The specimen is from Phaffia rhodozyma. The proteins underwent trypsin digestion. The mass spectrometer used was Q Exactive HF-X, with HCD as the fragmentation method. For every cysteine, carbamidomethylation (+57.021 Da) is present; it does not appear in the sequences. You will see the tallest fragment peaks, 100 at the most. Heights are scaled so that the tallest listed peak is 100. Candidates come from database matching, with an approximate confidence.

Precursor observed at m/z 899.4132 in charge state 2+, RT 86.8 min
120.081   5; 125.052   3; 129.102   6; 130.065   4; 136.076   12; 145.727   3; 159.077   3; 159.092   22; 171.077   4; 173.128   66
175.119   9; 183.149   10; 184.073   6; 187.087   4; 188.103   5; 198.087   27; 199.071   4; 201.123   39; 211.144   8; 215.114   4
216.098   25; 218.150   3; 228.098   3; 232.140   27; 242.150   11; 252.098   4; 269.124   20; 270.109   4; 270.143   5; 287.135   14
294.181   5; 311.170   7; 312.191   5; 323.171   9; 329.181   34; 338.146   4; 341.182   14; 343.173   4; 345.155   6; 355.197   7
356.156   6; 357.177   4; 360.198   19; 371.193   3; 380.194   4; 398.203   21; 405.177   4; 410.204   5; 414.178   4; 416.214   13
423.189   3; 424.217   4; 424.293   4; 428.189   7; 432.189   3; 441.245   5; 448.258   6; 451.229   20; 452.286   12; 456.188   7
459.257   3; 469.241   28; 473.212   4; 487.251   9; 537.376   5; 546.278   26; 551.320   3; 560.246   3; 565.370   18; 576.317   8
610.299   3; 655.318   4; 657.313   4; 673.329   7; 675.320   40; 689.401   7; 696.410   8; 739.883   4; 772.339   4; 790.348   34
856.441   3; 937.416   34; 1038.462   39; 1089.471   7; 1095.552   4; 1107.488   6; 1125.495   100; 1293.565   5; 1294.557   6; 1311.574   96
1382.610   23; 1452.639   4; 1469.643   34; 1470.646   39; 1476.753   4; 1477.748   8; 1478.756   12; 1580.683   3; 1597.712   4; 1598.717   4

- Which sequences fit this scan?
  SIQSAWSTFDEWQGR (99%)

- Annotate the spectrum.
    120.081 immonium F
  159.077 int SA
  159.092 immonium W
  173.128 a2
  175.119 y1
  188.103 int QS-CO
  198.087 int QS-H2O
  201.123 b2
  215.114 y2-NH3
  216.098 int QS
  232.140 y2
  242.150 int IQ
  269.124 int QSA-H2O
  287.135 int QSA
  311.170 b3-H2O
  329.181 b3
  343.173 y3-NH3
  345.155 int SAW
  360.198 y3
  398.203 b4-H2O
  416.214 b4
  432.189 int SAWS
  459.257 a5
  469.241 b5-H2O
  473.212 int QSAW
  487.251 b5
  546.278 y4
  655.318 b6-H2O
  657.313 y5-H2O
  673.329 b6
  675.320 y5
  772.339 y6-H2O
  790.348 y6
  937.416 y7
  1038.462 y8
  1107.488 y9-H2O
  1125.495 y9
  1293.565 y10-H2O
  1294.557 y10-NH3
  1311.574 y10
  1382.610 y11
  1469.643 y12
  1470.646 y12 iso1
  1580.683 y13-NH3
  1597.712 y13
  1598.717 y13 iso1

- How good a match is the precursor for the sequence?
  From the calculated m/z, 899.4132, an error of 0.0 ppm follows.

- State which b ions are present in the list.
  b2, b3, b4, b5 and b6.